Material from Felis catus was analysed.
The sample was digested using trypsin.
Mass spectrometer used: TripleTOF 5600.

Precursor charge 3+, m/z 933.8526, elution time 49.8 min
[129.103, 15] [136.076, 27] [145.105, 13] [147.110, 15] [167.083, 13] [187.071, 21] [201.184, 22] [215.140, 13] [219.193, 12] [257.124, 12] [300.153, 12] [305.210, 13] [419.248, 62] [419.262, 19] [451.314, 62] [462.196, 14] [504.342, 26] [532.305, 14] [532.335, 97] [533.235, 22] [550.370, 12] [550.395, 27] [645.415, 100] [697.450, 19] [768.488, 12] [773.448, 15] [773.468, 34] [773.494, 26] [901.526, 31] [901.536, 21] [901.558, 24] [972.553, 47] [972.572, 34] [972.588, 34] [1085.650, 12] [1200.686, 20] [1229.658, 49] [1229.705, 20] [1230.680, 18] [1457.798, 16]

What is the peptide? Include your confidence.
1. [+304.2054]-NIIQQAIDAGEIPSYNAFVK[+304.2054] (near certain)

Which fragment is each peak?
136.076 is imm(Y), 187.071 is int DA, 257.124 is int QQ, 300.153 is int AID, 305.210 is whole tag, 419.262 is b_1, 451.314 is y_1, 462.196 is int PSYN, 504.342 is a_2, 532.335 is b_2, 533.235 is int PSYNA, 550.395 is y_2, 645.415 is b_3, 697.450 is y_3, 768.488 is y_4, 773.494 is b_4, 901.536 is b_5, 972.572 is b_6, 1085.650 is b_7, 1200.686 is b_8, 1229.705 is y_8, 1457.798 is b_11

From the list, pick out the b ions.
b1, b2, b3, b4, b5, b6, b7, b8 and b11.